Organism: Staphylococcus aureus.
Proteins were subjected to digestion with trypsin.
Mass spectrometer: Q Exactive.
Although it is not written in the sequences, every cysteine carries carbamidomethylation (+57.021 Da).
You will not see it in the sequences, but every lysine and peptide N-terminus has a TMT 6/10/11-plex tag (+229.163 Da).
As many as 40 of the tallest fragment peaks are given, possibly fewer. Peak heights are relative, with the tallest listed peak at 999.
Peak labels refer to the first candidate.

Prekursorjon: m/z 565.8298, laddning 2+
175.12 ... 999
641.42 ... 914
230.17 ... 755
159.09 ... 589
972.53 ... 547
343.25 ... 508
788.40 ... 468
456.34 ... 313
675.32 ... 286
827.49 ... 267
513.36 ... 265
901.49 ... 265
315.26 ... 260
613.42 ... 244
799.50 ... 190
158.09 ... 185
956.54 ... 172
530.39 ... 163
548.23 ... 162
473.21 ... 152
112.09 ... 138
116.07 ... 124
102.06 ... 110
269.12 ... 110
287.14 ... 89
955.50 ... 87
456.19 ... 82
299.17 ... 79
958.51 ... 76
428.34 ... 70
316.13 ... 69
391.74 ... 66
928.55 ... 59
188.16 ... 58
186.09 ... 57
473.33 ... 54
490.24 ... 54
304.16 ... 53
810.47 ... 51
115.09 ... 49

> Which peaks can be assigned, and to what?
y1 +R at 175.12, y2 +E at 304.16, y3 +W at 490.24, y5 +GQ at 675.32, y6 +I at 788.40, b1 +L at 343.25, b2 +I at 456.34, b3 +G at 513.36, b4 +Q at 641.42, b5 +W at 827.49, b6 +E at 956.54, y1-NH3 at 158.09, y2-NH3 at 287.14, y3-NH3 at 473.21, b5-NH3 at 810.47, a1 at 315.26, a2 at 428.34, a4 at 613.42, a5 at 799.50, a6 at 928.55, internal GQ at 186.09, internal IGQ at 299.17, internal WE at 316.13, imm E at 102.06, imm R-NH3 at 112.09, imm W at 159.09, tag ion at 230.17

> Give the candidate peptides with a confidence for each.
LIGQWER [near certain]

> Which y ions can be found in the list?
y1, y2, y3, y5 and y6.

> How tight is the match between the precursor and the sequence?
Using the theoretical m/z of 565.8296, one obtains an error of +0.3 ppm.

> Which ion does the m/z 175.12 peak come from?
At m/z 175.12: y1, corresponding to the last residue (R), charge 1+.